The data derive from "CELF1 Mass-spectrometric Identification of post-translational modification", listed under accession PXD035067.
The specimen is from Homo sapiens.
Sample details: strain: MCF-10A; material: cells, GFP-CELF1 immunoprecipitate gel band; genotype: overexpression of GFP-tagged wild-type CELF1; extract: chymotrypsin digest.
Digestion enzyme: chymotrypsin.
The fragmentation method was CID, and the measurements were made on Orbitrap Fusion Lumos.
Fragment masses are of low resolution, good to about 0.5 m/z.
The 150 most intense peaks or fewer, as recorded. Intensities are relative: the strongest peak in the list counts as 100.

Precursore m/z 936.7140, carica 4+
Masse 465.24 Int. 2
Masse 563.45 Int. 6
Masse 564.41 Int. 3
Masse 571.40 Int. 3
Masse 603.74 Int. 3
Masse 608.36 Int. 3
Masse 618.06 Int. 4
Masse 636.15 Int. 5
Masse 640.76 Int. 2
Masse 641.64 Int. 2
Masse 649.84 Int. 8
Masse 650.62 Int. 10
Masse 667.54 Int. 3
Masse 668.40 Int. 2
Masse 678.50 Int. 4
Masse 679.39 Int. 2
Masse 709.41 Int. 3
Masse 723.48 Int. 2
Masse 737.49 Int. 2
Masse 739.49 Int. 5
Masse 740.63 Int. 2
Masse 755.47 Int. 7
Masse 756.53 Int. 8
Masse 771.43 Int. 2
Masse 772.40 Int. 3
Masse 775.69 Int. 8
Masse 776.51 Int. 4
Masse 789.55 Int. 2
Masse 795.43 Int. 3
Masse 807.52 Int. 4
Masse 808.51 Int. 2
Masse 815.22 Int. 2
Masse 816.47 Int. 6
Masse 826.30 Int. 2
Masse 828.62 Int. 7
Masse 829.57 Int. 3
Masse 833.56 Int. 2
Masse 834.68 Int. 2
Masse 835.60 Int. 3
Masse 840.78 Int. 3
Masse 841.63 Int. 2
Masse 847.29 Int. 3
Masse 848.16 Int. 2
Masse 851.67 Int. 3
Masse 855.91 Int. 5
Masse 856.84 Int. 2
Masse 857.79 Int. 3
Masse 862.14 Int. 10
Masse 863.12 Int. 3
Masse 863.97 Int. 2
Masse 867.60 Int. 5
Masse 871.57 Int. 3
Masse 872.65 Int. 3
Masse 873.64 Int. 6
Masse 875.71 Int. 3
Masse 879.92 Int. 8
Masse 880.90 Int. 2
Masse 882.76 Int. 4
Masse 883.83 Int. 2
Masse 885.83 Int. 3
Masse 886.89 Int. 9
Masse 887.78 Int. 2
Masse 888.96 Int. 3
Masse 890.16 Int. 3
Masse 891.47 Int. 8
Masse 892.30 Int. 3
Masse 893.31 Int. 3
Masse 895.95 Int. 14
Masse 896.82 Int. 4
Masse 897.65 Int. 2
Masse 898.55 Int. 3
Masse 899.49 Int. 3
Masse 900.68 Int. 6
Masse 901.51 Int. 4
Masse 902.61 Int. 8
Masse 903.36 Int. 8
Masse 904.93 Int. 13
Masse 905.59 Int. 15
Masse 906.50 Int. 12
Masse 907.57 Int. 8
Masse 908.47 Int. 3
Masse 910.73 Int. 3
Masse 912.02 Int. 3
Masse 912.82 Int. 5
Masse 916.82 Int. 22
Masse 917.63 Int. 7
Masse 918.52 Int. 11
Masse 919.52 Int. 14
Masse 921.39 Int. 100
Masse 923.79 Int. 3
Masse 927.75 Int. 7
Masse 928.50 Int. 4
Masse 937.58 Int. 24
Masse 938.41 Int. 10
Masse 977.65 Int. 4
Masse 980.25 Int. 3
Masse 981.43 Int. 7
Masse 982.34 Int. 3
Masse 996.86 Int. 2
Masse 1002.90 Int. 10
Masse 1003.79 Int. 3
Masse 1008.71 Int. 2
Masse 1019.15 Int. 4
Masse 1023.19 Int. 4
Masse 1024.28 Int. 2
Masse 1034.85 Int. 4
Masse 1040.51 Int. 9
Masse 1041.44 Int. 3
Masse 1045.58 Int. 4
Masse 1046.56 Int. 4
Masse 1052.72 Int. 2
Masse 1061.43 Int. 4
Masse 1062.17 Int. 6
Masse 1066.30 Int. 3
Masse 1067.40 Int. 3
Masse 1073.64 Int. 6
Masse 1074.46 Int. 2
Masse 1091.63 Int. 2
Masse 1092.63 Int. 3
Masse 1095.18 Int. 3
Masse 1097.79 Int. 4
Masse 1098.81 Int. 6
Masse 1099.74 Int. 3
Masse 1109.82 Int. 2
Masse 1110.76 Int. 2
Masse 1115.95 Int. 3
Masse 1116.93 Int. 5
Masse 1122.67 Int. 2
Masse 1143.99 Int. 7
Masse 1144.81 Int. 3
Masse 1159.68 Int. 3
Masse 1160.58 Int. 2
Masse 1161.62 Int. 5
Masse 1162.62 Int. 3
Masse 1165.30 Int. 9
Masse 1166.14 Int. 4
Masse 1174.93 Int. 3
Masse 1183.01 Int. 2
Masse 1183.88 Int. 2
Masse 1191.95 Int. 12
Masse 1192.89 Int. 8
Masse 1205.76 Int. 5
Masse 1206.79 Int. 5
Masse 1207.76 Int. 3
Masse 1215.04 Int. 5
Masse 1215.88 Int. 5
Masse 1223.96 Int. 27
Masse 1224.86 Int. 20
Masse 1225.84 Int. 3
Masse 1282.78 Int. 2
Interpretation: HNM[+15.9949]KVLPGMHHPIQM[+15.9949]KPADSEKNNAVEDRKLF - 75% / HNMKVLPGM[+15.9949]HHPIQM[+15.9949]KPADSEKNNAVEDRKLF - 10% / HNM[+15.9949]KVLPGM[+15.9949]HHPIQMKPADSEKNNAVEDRKLF - 10%
Same sequence; the site is what is uncertain.
Protein's organism: Homo sapiens
Observed mass: 3742.827 Da
Assigned peaks under the best match: 563.45 -> y4, 564.41 -> y4 13C, 649.84 -> b11 2+, 775.69 -> y13 2+, 807.52 -> y6, 808.51 -> y6 13C, 862.14 -> y22 3+, 916.82 -> y16 2+, 1040.51 -> b18 2+ or y27 3+, 1091.63 -> y9, 1161.62 -> b10, 1162.62 -> b10 13C, 1165.30 -> y30 3+, 1223.96 -> y21 2+